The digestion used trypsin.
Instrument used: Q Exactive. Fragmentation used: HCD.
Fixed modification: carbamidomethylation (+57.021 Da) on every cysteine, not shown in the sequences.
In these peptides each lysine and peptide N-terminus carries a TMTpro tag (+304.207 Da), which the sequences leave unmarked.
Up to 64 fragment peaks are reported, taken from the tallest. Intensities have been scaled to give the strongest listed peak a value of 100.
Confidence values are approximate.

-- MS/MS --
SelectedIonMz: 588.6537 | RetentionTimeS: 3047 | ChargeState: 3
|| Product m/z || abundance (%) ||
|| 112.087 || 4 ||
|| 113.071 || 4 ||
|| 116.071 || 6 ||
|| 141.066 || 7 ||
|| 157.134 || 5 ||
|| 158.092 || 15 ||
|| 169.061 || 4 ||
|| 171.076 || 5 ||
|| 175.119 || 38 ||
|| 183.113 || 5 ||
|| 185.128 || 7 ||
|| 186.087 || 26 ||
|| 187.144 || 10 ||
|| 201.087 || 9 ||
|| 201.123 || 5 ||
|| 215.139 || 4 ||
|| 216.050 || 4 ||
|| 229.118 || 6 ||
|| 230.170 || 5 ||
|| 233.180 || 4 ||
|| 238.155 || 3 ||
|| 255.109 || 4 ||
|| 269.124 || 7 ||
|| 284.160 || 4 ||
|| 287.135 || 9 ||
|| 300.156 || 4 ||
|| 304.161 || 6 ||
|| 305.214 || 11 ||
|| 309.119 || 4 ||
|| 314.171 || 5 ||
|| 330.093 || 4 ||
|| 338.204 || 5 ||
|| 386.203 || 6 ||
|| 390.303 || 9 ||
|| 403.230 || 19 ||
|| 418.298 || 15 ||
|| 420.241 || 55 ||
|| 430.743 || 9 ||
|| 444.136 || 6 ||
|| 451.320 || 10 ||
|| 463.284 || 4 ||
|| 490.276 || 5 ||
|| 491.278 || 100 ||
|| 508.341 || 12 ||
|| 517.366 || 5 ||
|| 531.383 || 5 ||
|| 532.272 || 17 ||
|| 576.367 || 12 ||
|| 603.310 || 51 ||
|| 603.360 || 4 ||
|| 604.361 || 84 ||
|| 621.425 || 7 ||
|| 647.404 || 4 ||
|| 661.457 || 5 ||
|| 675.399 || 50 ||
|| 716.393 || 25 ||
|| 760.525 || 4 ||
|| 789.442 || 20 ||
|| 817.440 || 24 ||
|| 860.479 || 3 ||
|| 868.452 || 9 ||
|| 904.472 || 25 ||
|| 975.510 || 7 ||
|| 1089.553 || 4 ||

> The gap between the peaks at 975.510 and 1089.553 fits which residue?
Subtraction gives 114.043, which matches the residue mass of asparagine (N) (114.043).

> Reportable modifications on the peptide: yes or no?
Yes, the peptide carries deamidation on N1.

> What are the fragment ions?
immonium R-NH3 112.087; int. AI-CO 157.134; y1-NH3 158.092; y1 175.119; int. AI 185.128; int. AN 186.087; int. TL-CO 187.144; int. AE 201.087; int. EV-CO 201.123; int. TL 215.139; int. EV 229.118; y2-NH3 287.135; int. AEV 300.156; y2 304.161; intact tag 305.214; int. LAE 314.171; y3-NH3 386.203; y3 403.230; b1 420.241; a2 463.284; b2 491.278; y4 532.272; a3 576.367; y5 603.310; b3 604.361; a4 647.404; b4 675.399; y6 716.393; b5 789.442; y7 817.440; b6 860.479; y8 904.472; y9 975.510; y10 1089.553

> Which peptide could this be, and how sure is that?
- N(deam)AIANASTLAEVER 0.99

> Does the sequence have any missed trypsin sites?
Missed sites: 0.

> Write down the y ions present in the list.
y1, y2, y3, y4, y5, y6, y7, y8, y9 and y10.